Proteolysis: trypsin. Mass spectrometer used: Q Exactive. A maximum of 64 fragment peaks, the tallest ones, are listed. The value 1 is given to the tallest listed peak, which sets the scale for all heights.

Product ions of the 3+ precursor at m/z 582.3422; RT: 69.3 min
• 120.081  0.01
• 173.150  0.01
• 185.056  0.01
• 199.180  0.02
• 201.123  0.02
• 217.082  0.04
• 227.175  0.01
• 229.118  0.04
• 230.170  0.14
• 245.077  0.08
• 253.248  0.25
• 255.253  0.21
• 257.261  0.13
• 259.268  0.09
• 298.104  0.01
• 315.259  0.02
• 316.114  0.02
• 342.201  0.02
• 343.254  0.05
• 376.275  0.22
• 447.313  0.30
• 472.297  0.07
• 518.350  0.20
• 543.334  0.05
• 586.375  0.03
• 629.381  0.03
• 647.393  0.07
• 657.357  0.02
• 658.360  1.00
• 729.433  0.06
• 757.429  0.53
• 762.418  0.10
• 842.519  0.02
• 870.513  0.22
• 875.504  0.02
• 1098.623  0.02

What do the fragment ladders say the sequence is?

Precursor m/z = 582.3422, charge = 3+, neutral mass = 1744.005 Da.

From a start of water plus a proton (19.018), the y ions read from the C-terminal end:
y1 376.275: +357.257 = K(+229.16)
y2 447.313: +71.038 = A
y3 518.350: +71.037 = A
y4 647.393: +129.043 = E
y5 762.418: +115.025 = D
y6 875.504: +113.086 = L/I
The whole peptide (MH+) lies 869.51 above the last y ion, matching residues not identified by this step

Beginning at a proton (1.007), read the b ions from the N-terminus:
b1 343.254: +342.247 = L/I with the terminal +229.16
b2 472.297: +129.043 = E
b3 543.334: +71.037 = A
b4 658.360: +115.026 = D
b5 757.429: +99.069 = V
b6 870.513: +113.084 = L/I
b8 1098.623: +228.110 = tentatively D + L/I, or E + V, or M + P, order unknown

Peptide match (+229.16)-LEADVLLDEAAK(+229.16); calc. mass 1744.002 Da. Telling L from I takes more than these masses.

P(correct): 0.99
Labelled peaks:
376.275 y1
447.313 y2
518.350 y3
647.393 y4
762.418 y5
875.504 y6
343.254 b1
472.297 b2
543.334 b3
658.360 b4
757.429 b5
870.513 b6
1098.623 b8
629.381 y4-18
315.259 a1
729.433 a5
842.519 a6
199.180 int(LL-28)
201.123 int(LD-28)
217.082 int(DE-28)
227.175 int(LL)
229.118 int(LD)
245.077 int(DE)
298.104 int(EAD-18)
316.114 int(EAD)
342.201 int(LLD)
230.170 tag ion